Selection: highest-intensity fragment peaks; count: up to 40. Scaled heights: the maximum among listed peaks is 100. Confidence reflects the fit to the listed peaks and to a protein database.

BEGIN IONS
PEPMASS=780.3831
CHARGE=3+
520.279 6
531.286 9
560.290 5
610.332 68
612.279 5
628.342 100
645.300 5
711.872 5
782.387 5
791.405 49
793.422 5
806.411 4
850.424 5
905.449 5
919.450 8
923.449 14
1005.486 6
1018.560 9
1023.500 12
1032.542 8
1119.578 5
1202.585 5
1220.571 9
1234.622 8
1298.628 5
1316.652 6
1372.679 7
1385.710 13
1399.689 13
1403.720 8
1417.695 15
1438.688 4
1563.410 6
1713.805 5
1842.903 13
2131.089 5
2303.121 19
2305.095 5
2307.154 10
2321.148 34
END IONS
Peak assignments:
520.279  b4
531.286  y5
610.332  y6-H2O
628.342  y6
791.405  y7
1005.486  y9-H2O
1023.500  y9
1220.571  y12-H2O
1298.628  b13-H2O
1316.652  b13
1399.689  b14-H2O
1417.695  b14
1438.688  y14
Proposed peptides:
- KDLYAN[Ammonia-loss]NVLSGGTTMYPGIADR (confidence 20%)
- KDLYANN[Ammonia-loss]VLSGGTTMYPGIADR (confidence 20%)
The peaks do not settle the modification site.
Observed mass: 2338.127 Da

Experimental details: The sample is from Homo sapiens. Enzyme: trypsin. Instrument of acquisition: timsTOF Pro. The peak lists were processed by MaxQuant, which moves fragments of known charge to their 1+ m/z.